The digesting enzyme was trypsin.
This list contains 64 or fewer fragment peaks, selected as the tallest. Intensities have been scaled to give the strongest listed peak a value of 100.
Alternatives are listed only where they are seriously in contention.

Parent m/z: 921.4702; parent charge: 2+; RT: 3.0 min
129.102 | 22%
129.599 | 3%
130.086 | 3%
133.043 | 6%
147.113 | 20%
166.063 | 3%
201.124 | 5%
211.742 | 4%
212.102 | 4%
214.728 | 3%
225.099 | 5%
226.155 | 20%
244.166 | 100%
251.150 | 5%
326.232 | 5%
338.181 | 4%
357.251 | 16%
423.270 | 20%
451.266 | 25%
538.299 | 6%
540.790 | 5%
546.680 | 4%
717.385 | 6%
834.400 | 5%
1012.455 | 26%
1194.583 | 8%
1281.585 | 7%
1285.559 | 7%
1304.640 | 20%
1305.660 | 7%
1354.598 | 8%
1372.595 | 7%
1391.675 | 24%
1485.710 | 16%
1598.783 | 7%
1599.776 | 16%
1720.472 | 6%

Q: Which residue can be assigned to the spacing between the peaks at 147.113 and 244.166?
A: That is a gap of 97.053, so it matches proline (P) (residue mass 97.053).

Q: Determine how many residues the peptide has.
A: A total of 16 residues.

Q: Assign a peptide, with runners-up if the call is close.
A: ISIHSTEEDISC[+57.0215]ILPK
Chance of being right: 0.99

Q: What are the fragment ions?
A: 129.102 is y1-H2O, 130.086 is y1-NH3, 133.043 is imm. C(cam), 147.113 is y1, 201.124 is b2, 225.099 is internal HS, 226.155 is y2-H2O, 244.166 is y2, 251.150 is internal IH, 338.181 is internal SIH, 357.251 is y3, 423.270 is a4, 451.266 is b4, 538.299 is b5, 1012.455 is b9, 1304.640 is y11, 1305.660 is y11 13C, 1354.598 is b12-H2O, 1372.595 is b12, 1391.675 is y12, 1598.783 is b14

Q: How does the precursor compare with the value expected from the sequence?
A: Expected m/z 921.4693; deviation +1.0 ppm.

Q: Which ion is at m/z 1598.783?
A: The ion observed at m/z 1598.783 is b14. It represents the first 14 residues (ISIHSTEEDISCIL), charge 1+.